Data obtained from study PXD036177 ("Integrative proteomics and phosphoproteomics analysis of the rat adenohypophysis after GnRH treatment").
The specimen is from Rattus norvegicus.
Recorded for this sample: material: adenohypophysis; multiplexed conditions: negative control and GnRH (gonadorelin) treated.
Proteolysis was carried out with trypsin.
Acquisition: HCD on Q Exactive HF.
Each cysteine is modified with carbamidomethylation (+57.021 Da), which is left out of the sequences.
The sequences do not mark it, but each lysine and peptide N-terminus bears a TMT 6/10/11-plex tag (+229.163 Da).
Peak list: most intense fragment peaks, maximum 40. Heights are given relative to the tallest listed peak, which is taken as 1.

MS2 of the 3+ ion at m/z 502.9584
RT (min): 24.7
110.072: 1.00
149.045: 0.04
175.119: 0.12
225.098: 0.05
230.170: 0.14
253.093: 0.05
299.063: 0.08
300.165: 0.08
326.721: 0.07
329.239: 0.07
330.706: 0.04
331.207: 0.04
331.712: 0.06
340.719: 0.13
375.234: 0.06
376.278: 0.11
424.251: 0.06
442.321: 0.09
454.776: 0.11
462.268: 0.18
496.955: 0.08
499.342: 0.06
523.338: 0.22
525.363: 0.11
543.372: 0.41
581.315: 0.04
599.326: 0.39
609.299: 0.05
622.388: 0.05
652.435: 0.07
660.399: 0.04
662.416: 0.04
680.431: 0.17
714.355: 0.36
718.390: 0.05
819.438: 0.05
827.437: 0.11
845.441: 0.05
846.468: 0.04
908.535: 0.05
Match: VLTHIDHSLSR
Assignment confidence: almost certain
Modified residues: only the fixed ones
Intensity explained: 79%
Cleavages seen: 9 of 10
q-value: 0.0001
From protein: Methionine--tRNA ligase, cytoplasmic (Mars1, D3Z941)
Organism: Rattus norvegicus
Neutral mass: 1505.853 Da
Residues whose order the peaks leave open: L9-S10
Annotated peaks:
110.072: 1.00 [H immonium]
149.045: 0.04 [none]
175.119: 0.12 [y1]
225.098: 0.05 [HS internal]
230.170: 0.14 [intact tag]
253.093: 0.05 [DH internal]
299.063: 0.08 [none]
300.165: 0.08 [y5++]
326.721: 0.07 [none]
329.239: 0.07 [b1]
330.706: 0.04 [none]
331.207: 0.04 [none]
331.712: 0.06 [b4-H2O++]
340.719: 0.13 [b4++]
375.234: 0.06 [y3]
376.278: 0.11 [none]
424.251: 0.06 [none]
442.321: 0.09 [b2]
454.776: 0.11 [b6++]
462.268: 0.18 [y4]
496.955: 0.08 [precursor-H2O+++]
499.342: 0.06 [none]
523.338: 0.22 [none]
525.363: 0.11 [b3-H2O]
543.372: 0.41 [b3]
581.315: 0.04 [y5-H2O]
599.326: 0.39 [y5]
609.299: 0.05 [none]
622.388: 0.05 [none]
652.435: 0.07 [a4]
660.399: 0.04 [none]
662.416: 0.04 [b4-H2O]
680.431: 0.17 [b4]
714.355: 0.36 [y6]
718.390: 0.05 [none]
819.438: 0.05 [none]
827.437: 0.11 [y7]
845.441: 0.05 [none]
846.468: 0.04 [none]
908.535: 0.05 [b6]